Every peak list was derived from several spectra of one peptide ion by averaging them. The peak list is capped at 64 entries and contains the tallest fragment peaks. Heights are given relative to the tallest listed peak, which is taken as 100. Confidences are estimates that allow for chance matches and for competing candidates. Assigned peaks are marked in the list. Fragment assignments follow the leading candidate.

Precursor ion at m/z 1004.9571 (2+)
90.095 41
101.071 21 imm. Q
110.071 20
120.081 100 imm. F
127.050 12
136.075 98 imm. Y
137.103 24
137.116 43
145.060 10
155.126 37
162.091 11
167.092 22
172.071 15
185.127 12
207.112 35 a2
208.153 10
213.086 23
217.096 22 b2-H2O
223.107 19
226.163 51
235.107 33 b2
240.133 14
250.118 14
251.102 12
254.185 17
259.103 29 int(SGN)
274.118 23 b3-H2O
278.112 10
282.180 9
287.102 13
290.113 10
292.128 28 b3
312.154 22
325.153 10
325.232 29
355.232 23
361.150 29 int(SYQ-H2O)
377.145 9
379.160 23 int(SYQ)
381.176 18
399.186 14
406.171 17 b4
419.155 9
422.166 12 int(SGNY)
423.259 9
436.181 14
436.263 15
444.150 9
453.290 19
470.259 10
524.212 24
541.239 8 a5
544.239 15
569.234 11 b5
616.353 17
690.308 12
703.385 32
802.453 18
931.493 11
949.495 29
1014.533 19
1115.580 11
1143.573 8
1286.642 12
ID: FSGNYGNM(+57.02)TE(+57.02)VSYQVAK
Estimated confidence: 75%
Other candidates: FSGNYGNM(+57.02)TEVSYQVAK(+57.02), probability 15%
From protein: Protein YdgH (ydgH, P76177) | Residues: 267-283

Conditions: The specimen is from Escherichia coli. Fragmentation was done with HCD.